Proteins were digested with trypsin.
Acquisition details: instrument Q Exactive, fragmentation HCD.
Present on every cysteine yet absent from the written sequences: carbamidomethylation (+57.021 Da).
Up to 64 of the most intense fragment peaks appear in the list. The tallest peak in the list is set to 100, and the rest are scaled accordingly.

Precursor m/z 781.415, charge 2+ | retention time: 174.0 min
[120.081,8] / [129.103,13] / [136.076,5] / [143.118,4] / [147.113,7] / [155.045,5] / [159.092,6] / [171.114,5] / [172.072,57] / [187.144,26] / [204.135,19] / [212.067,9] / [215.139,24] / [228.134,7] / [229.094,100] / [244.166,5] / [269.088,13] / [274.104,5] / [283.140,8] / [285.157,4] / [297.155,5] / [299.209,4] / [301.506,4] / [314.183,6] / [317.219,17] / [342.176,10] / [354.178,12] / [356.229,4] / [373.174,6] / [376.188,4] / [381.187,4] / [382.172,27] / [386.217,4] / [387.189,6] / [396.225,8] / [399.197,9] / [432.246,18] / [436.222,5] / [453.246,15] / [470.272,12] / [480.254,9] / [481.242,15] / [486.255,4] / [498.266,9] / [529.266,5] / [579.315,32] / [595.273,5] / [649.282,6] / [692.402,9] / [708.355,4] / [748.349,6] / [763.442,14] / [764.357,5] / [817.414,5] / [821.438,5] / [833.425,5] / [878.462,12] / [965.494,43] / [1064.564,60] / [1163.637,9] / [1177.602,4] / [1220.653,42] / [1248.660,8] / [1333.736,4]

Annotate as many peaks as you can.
[(147.113, "y1 +K"), (204.135, "y2 +G"), (317.219, "y3 +L"), (432.246, "y4 +D"), (579.315, "y5 +F"), (692.402, "y6 +I"), (763.442, "y7 +A"), (878.462, "y8 +D"), (965.494, "y9 +S"), (1064.564, "y10 +V"), (1163.637, "y11 +V"), (1220.653, "y12 +G"), (1333.736, "y13 +L"), (172.072, "b2 +NG"), (229.094, "b3 +G"), (342.176, "b4 +L"), (399.197, "b5 +G"), (498.266, "b6 +V"), (129.103, "y1-18"), (299.209, "y3-18"), (155.045, "b2-17"), (212.067, "b3-17"), (381.187, "b5-18"), (382.172, "b5-17"), (480.254, "b6-18"), (481.242, "b6-17"), (314.183, "a4"), (470.272, "a6"), (143.118, "GL-28 internal"), (171.114, "GL internal"), (228.134, "GGL internal"), (274.104, "SDA internal"), (285.157, "GGLG internal"), (373.174, "VSDA internal"), (376.188, "IFD internal"), (387.189, "SDAI internal"), (120.081, "imm(F)")]

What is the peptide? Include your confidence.
NGGLGVVSDAIFDLGK
P(correct): 99%

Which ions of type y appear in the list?
y1, y2, y3, y4, y5, y6, y7, y8, y9, y10, y11, y12 and y13.